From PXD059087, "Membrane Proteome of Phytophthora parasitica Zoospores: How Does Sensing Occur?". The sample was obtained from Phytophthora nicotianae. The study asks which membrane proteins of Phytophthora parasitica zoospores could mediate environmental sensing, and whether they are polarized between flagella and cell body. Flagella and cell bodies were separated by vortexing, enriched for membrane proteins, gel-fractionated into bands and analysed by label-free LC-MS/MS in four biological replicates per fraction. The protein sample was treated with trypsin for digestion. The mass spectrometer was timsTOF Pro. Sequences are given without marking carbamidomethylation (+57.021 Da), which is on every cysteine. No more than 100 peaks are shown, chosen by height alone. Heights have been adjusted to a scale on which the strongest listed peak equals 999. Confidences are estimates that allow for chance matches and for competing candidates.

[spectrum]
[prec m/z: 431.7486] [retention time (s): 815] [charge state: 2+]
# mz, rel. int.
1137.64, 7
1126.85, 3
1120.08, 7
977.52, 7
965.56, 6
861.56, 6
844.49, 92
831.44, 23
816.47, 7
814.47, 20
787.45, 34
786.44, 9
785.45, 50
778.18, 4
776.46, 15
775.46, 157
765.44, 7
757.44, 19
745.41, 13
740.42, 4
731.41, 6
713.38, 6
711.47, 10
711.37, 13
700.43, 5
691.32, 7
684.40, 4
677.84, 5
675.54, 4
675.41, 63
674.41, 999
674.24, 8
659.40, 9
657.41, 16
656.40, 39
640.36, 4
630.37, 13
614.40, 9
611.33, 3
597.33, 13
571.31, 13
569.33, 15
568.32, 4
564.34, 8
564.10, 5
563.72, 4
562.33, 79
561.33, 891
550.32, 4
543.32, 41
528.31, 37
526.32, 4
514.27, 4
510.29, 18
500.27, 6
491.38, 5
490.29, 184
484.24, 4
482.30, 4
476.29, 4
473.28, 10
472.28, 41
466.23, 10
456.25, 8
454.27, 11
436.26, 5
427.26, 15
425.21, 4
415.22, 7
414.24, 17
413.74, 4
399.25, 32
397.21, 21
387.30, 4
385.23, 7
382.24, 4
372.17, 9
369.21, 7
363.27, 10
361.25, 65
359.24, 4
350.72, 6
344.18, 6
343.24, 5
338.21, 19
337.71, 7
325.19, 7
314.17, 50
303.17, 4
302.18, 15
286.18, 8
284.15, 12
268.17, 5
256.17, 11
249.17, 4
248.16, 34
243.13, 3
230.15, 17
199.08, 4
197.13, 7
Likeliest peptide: STIAELTK (confidence 0.99)
Molecular formula: C37H67N9O14 | Precursor mass error: +2.2 ppm | Intensity explained: 78% | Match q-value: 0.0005 | Species: Phytophthora nicotianae | Precursor neutral mass: 861.483 Da | Order not fixed by the main ion series: T7-K8
Fragment matches: 248.16 (y2), 361.25 (y3), 490.29 (y4), 561.33 (y5), 674.41 (y6), 337.71 (y6²⁺), 775.46 (y7), 230.15 (y2-H2O), 343.24 (y3-H2O), 472.28 (y4-H2O), 543.32 (y5-H2O), 656.40 (y6-H2O), 757.44 (y7-H2O), 484.24 (b5-H2O), 597.33 (b6-H2O), 243.13 (EL internal), 268.17 (TIA-H2O internal), 286.18 (TIA internal), 314.17 (IAE internal), 344.18 (ELT internal), 415.22 (TIAE internal), 427.26 (IAEL internal), 562.33 (y5 M+1), 657.41 (y6-H2O M+1), 675.41 (y6 M+1), 776.46 (y7 M+1)